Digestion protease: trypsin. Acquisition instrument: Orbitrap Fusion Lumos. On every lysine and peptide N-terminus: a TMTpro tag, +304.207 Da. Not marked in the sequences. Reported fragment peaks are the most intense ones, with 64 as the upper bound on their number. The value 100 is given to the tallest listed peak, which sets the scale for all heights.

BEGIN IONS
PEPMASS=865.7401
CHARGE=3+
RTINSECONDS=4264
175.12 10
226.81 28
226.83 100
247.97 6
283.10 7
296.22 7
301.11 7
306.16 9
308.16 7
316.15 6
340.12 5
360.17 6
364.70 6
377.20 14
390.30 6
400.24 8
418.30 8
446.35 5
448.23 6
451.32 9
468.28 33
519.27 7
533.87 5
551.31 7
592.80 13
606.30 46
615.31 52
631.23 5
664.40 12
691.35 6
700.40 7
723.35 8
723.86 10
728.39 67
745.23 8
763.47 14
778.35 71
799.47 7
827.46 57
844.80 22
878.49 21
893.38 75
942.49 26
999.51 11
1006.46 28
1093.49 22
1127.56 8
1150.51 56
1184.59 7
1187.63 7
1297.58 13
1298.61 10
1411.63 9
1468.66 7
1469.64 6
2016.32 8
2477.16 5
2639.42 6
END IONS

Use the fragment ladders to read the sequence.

Precursor m/z 865.7401, charge 3+, neutral mass 2594.198 Da.

We read the y series from the C-terminus, starting from water plus a proton (19.018):
y1 175.12: +156.10 = R
y2 306.16: +131.04 = M
y3 377.20: +71.04 = A
y4 448.23: +71.03 = A
y5 519.27: +71.04 = A
y6 606.30: +87.03 = S
y8 778.35: +172.05 = tentatively D + G, order unknown
y9 893.38: +115.03 = D
y10 1006.46: +113.08 = L/I
y11 1093.49: +87.03 = S
y12 1150.51: +57.02 = G
y13 1297.58: +147.07 = F
y14 1411.63: +114.05 = N
y15 1468.66: +57.03 = G
Intact peptide (MH+) less the final y ion: 1126.55 = residues not identified by this step

b series from the N-terminal end, starting value H+ (1.007):
b1 468.28: +467.27 = Y with the terminal +304.21
b2 615.31: +147.03 = M(+15.99)
b3 728.39: +113.08 = L/I
b4 827.46: +99.07 = V
b5 942.49: +115.03 = D
b6 999.51: +57.02 = G
b7 1127.56: +128.05 = Q
b8 1184.59: +57.03 = G

Combined: YM[Oxidation]LVDGQGNFGSLD<gap 172.05>SAAAMR. These steps give only the mass of each gap. L = Leu or Ile.

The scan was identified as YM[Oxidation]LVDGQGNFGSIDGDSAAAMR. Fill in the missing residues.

172.05 = GD (calculated 172.048)
Its calculated mass is 2594.207 Da, and the precursor gives 2594.198.

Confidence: 99%
Peak labels: y1 175.12, DGQ internal 301.11, y2 306.16, SID internal 316.15, y3-NH3 360.17, y3 377.20, y4 448.23, b1 468.28, y5 519.27, b2-CH4SO 551.31, y6 606.30, b2 615.31, b3-CH4SO 664.40, a3 700.40, b3 728.39, b4-CH4SO 763.47, y8 778.35, a4 799.47, b4 827.46, b5-CH4SO 878.49, y9 893.38, b5 942.49, b6 999.51, y10 1006.46, y11 1093.49, b7 1127.56, y12 1150.51, b8 1184.59, y13 1297.58, y14 1411.63, y15 1468.66